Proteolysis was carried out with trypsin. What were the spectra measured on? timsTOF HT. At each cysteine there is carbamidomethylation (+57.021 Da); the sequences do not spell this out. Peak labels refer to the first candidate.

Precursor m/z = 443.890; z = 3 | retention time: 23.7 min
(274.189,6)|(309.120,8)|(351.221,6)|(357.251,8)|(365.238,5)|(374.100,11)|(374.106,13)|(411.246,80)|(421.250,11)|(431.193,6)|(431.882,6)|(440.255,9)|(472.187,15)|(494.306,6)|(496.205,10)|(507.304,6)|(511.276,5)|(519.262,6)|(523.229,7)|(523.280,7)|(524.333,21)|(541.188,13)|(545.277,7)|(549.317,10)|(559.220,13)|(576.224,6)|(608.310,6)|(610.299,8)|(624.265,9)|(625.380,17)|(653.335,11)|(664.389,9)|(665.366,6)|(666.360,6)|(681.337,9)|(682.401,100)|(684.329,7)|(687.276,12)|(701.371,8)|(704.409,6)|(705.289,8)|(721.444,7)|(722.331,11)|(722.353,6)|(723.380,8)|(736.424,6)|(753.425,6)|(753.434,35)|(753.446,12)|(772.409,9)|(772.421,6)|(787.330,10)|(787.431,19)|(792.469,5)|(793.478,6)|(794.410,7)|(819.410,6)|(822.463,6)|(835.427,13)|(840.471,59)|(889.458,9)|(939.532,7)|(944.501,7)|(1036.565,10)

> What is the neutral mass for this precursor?
1328.648 Da, from (m/z − 1.00728) × 3.

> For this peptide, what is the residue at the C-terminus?
Arginine, written R.

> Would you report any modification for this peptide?
Yes, specifically oxidation on M2.

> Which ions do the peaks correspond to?
274.189 -> y2 +VR; 411.246 -> y3 +H; 524.333 -> y4 +I; 625.380 -> y5 +T; 682.401 -> y6 +G; 753.434 -> y7 +A; 840.471 -> y8 +S; 939.532 -> y9 +V; 705.289 -> b7; 507.304 -> y4-NH3; 664.389 -> y6-H2O; 665.366 -> y6-NH3; 822.463 -> y8-H2O; 1036.565 -> y10-H2O; 374.100 -> b3-NH3; 472.187 -> b4-H2O; 559.220 -> b5-H2O; 687.276 -> b7-H2O

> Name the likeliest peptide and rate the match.
1. QM(ox)DVSAGTIHVR (confident)
Probably mixed in: KYASSANLHLPK, charge 3, m/z 443.58; its peaks: 357.251 -> y3; 494.306 -> y4; 608.310 -> b6; 722.353 -> b7; 792.469 -> y7; 835.427 -> b8